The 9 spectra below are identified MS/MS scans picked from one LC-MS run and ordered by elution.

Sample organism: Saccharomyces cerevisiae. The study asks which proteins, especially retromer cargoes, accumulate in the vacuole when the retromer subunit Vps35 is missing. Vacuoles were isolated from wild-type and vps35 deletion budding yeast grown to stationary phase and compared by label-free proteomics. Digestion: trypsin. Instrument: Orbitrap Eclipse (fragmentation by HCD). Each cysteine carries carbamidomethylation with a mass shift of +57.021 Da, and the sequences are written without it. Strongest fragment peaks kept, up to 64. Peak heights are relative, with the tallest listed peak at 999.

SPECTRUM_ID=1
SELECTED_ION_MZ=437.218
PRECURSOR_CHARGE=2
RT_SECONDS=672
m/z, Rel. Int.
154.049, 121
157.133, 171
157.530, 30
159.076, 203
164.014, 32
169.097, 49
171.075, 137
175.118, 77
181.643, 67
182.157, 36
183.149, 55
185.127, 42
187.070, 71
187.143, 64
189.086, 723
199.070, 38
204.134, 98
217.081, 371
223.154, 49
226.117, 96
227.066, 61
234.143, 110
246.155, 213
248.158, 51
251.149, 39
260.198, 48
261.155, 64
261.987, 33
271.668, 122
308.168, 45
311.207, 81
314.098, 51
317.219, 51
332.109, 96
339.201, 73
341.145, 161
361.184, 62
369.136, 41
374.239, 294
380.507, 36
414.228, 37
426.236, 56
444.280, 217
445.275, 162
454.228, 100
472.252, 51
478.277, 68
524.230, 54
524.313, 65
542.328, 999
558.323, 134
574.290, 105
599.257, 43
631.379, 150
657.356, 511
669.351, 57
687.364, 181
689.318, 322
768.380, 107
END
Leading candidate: SEDPAGLGK
Chance of being right: 99%
Next best: none close
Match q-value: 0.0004
Source protein: Nucleoporin NUP57 (NUP57, P48837)
Observed mass: 872.421 Da
Marked peaks: 204.134 y2, 317.219 y3, 374.239 y4, 445.275 y5, 542.328 y6, 271.668 y6²⁺, 657.356 y7, 217.081 b2, 332.109 b3, 768.380 y8-H2O, 199.070 b2-H2O, 314.098 b3-H2O, 189.086 a2, 169.097 int PA, 226.117 int PAG, 339.201 int PAGL, 341.145 int DPAG

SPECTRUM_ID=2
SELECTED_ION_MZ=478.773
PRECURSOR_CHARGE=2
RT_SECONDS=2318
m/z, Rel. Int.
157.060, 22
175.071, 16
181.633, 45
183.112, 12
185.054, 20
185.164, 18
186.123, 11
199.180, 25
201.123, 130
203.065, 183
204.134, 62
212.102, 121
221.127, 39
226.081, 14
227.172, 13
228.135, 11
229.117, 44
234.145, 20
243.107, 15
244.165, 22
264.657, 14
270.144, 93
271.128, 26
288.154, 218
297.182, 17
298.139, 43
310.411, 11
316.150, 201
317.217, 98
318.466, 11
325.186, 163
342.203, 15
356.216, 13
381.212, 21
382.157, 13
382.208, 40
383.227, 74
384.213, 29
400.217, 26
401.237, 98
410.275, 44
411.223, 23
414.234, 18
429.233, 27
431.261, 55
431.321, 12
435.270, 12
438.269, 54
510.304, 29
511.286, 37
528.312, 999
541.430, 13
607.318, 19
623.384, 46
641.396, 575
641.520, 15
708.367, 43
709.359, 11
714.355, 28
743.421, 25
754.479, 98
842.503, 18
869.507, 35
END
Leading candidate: SDLLPNIGK
Chance of being right: 99%
Next best: none close
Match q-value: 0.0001
Source protein: V-type proton ATPase subunit d (VMA6, P32366)
Observed mass: 955.531 Da
Marked peaks: 204.134 y2, 317.217 y3, 431.261 y4, 528.312 y5, 264.657 y5²⁺, 641.396 y6, 754.479 y7, 869.507 y8, 203.065 b2, 316.150 b3, 429.233 b4, 186.123 y2-H2O, 414.234 y4-NH3, 511.286 y5-NH3, 185.054 b2-H2O, 298.139 b3-H2O, 411.223 b4-H2O, 175.071 a2, 288.154 a3, 401.237 a4, 199.180 int LL-CO, 201.123 int DL-CO, 212.102 int PN, 227.172 int LL, 228.135 int NI, 229.117 int DL, 325.186 int LPN, 342.203 int DLL, 382.208 int PNIG, 438.269 int LLPN

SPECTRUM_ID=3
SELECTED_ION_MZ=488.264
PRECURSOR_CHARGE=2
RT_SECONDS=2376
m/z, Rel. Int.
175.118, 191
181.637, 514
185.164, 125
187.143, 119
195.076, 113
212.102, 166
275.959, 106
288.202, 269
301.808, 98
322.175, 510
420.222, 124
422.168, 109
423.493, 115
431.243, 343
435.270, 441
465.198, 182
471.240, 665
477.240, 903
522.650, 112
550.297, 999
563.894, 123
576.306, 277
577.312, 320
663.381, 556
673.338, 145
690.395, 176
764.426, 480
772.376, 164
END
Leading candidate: NPTIDFLR
Chance of being right: 99%
Next best: none close
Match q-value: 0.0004
Source protein: Nuclear migration protein NUM1 (NUM1, Q00402)
Observed mass: 974.513 Da
Marked peaks: 175.118 y1, 288.202 y2, 435.270 y3, 550.297 y4, 663.381 y5, 764.426 y6, 431.243 y7²⁺, 212.102 b2, 195.076 b2-NH3

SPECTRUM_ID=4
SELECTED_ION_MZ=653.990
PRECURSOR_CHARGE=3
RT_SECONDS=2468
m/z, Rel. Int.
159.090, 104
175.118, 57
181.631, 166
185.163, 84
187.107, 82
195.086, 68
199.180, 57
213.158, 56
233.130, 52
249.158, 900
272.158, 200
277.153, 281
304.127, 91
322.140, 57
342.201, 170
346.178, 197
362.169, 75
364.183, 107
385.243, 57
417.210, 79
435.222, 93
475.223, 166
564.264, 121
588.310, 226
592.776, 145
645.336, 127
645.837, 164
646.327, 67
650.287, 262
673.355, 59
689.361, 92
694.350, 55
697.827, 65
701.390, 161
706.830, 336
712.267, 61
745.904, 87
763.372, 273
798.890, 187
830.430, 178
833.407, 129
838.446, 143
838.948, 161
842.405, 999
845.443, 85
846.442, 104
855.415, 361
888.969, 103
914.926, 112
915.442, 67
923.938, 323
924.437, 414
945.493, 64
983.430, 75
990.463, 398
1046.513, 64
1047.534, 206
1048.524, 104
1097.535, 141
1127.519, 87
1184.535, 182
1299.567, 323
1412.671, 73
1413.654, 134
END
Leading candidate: IYSALIDGHCEILENGR
Chance of being right: 99%
Next best: none close
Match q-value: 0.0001
Source protein: 1,3-beta-glucan synthase component GSC2 (GSC2, P40989)
Observed mass: 1958.948 Da
Marked peaks: 175.118 y1, 346.178 y3, 475.223 y4, 588.310 y5, 701.390 y6, 830.430 y7, 990.463 y8, 1127.519 y9, 564.264 y9²⁺, 1184.535 y10, 592.776 y10²⁺, 1299.567 y11, 650.287 y11²⁺, 706.830 y12²⁺, 763.372 y13²⁺, 798.890 y14²⁺, 842.405 y15²⁺, 923.938 y16²⁺, 277.153 b2, 364.183 b3, 435.222 b4, 697.827 y12-H2O²⁺, 833.407 y15-H2O²⁺, 914.926 y16-H2O²⁺, 417.210 b4-H2O, 249.158 a2, 195.086 int GH, 272.158 int SAL, 304.127 int YSA-H2O, 322.140 int YSA, 342.201 int LID, 385.243 int SALI, 924.437 y16²⁺ iso1

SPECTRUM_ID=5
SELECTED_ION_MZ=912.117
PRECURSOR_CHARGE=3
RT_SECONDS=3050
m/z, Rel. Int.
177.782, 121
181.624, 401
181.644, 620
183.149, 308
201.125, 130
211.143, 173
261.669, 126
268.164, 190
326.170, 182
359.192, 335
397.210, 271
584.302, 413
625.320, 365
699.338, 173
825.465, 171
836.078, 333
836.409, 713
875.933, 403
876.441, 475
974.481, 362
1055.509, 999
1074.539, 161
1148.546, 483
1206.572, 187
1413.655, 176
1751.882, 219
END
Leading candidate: LDPLGEPFDPNKHEATFELPQPDK
Chance of being right: 90%
Next best: none close
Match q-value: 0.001
Source protein: GrpE protein homolog, mitochondrial (MGE1, P38523)
Observed mass: 2733.329 Da
Marked peaks: 359.192 y3, 584.302 y5, 1074.539 y9, 875.933 y15²⁺, 1055.509 y18²⁺, 1148.546 y20²⁺, 836.078 y22³⁺, 326.170 b3, 625.320 b6, 201.125 a2, 183.149 int PL-CO, 211.143 int PL, 268.164 int PLG, 397.210 int PLGE, 836.409 y22³⁺ iso1, 876.441 y15²⁺ iso1

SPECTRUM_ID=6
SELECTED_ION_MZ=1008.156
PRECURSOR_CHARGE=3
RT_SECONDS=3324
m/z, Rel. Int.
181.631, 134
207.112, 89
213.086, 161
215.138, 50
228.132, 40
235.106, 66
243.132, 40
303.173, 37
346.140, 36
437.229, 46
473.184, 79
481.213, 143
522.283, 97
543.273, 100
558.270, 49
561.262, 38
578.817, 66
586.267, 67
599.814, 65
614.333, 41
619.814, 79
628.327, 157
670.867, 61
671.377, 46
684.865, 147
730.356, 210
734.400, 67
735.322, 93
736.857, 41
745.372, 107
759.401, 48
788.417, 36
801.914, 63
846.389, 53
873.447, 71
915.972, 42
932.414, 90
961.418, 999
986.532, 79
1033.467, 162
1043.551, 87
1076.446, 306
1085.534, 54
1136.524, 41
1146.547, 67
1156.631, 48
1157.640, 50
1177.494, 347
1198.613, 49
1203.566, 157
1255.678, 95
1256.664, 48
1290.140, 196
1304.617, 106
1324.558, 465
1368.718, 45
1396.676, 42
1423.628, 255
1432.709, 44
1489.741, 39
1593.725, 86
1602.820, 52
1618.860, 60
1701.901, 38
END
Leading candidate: IEDDILVTKDGYENLTGITSDPDEIEK
Chance of being right: 90%
Next best: none close
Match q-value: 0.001
Source protein: Uncharacterized peptidase YFR006W (YFR006W, P43590)
Observed mass: 3021.446 Da
Marked peaks: 730.356 y6, 932.414 y8, 1033.467 y9, 1146.547 y10, 1203.566 y11, 1304.617 y12, 243.132 b2, 473.184 b4, 586.267 b5, 215.138 a2, 558.270 a5
Likely interfering peptide: YAPDPPITHNVNIGIVFTDPESSEEAGR [z=3] - 235.106 b2, 303.173 y3, 561.262 y5, 735.322 y7, 961.418 y9, 1076.446 y10, 1177.494 y11, 1324.558 y12, 1423.628 y13, 1432.709 b13, 1489.741 b14, 1593.725 y15, 1602.820 b15

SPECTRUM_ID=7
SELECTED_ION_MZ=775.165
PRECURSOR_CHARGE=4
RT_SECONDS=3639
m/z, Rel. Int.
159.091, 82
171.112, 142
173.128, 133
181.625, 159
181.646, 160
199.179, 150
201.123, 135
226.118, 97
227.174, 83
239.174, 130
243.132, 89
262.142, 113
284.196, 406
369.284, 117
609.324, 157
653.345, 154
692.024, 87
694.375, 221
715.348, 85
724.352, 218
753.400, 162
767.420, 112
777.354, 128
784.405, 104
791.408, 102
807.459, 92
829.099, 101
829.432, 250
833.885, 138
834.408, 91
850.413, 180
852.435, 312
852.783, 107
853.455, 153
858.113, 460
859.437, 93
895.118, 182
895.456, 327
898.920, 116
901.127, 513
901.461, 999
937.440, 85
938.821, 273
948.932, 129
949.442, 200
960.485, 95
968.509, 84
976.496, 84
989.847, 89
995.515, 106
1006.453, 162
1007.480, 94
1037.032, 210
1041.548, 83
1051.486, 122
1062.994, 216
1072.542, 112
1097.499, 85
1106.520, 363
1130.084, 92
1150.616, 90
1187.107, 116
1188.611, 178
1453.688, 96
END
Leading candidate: LGLLESLDLAHQQILDTSGQIKDTVFDK
Chance of being right: 99%
Next best: none close
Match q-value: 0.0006
Source protein: Meiotic sister chromatid recombination protein 1 (MSC1, Q03104)
Observed mass: 3096.631 Da
Marked peaks: 262.142 y2, 609.324 y5, 724.352 y6, 852.435 y7, 1150.616 y10, 968.509 y17²⁺, 1037.032 y18²⁺, 1072.542 y19²⁺, 791.408 y21³⁺, 829.099 y22³⁺, 858.113 y23³⁺, 901.127 y24³⁺, 938.821 y25³⁺, 995.515 y27³⁺, 171.112 b2, 284.196 b3, 895.456 y16-H2O²⁺, 829.432 y22³⁺ iso1, 901.461 y24³⁺ iso1

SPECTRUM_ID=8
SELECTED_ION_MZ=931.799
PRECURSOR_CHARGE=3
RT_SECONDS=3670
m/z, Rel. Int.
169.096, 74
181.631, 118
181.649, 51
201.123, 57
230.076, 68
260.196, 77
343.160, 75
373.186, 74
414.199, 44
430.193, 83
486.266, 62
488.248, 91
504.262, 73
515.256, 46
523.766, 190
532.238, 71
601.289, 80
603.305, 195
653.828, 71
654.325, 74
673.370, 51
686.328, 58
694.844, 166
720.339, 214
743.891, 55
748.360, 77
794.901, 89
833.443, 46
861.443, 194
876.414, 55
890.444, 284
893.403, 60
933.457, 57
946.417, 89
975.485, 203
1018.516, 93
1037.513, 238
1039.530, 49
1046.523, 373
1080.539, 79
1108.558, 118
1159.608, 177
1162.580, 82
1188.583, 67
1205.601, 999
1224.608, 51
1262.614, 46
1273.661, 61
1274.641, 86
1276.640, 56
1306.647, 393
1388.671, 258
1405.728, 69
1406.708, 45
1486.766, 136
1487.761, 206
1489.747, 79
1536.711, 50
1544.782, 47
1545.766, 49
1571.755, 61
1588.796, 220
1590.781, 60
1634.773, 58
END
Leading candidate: VTREDFLNALNDVTPAFGISEEDLK
Chance of being right: 99%
Next best: none close
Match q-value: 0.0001
Source protein: Vesicular-fusion protein SEC18 (SEC18, P18759)
Observed mass: 2792.375 Da
Marked peaks: 260.196 y2, 504.262 y4, 720.339 y6, 890.444 y8, 1037.513 y9, 1108.558 y10, 1205.601 y11, 603.305 y11²⁺, 1306.647 y12, 653.828 y12²⁺, 1405.728 y13, 1634.773 y15, 201.123 b2, 486.266 b4, 601.289 b5, 748.360 b6, 861.443 b7, 975.485 b8, 488.248 b8²⁺, 1046.523 b9, 523.766 b9²⁺, 1159.608 b10, 1273.661 b11, 1388.671 b12, 694.844 b12²⁺, 1588.796 b14, 794.901 b14²⁺, 1188.583 y11-NH3, 515.256 b9-NH3²⁺, 686.328 b12-NH3²⁺, 1571.755 b14-NH3, 169.096 int PA, 230.076 int ND, 343.160 int LND, 373.186 int PAFG, 414.199 int ALND, 430.193 int NDVT, 654.325 y12²⁺ iso1

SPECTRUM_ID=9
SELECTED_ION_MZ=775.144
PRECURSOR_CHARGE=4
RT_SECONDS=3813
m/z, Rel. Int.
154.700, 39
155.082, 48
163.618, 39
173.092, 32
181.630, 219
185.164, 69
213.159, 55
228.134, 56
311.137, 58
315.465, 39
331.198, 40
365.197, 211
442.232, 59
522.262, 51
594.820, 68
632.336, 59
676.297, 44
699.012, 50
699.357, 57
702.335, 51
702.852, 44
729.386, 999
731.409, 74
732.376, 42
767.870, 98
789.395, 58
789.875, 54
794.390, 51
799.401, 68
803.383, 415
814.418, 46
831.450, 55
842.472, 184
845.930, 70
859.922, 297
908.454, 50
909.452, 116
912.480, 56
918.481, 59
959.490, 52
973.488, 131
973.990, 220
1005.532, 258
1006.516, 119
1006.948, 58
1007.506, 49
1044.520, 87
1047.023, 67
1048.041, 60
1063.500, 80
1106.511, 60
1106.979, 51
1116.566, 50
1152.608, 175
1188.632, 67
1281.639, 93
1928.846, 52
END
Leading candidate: [Acetyl]-AEKEEAIFRSAEMALVQFYIPQEISR
Chance of being right: 99%
Next best: none close
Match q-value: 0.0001
Source protein: V-type proton ATPase subunit a, vacuolar isoform (VPH1, P32563)
Observed mass: 3096.547 Da
Marked peaks: 632.336 y5, 729.386 y6, 365.197 y6²⁺, 842.472 y7, 1005.532 y8, 1152.608 y9, 912.480 y15²⁺, 1116.566 b9, 702.335 b12²⁺, 767.870 b13²⁺, 803.383 b14²⁺, 859.922 b15²⁺, 909.452 b16²⁺, 973.488 b17²⁺, 1047.023 b18²⁺, 908.454 b23³⁺, 185.164 int LV-CO, 213.159 int LV, 228.134 int VQ, 311.137 int FY, 973.990 b17²⁺ iso1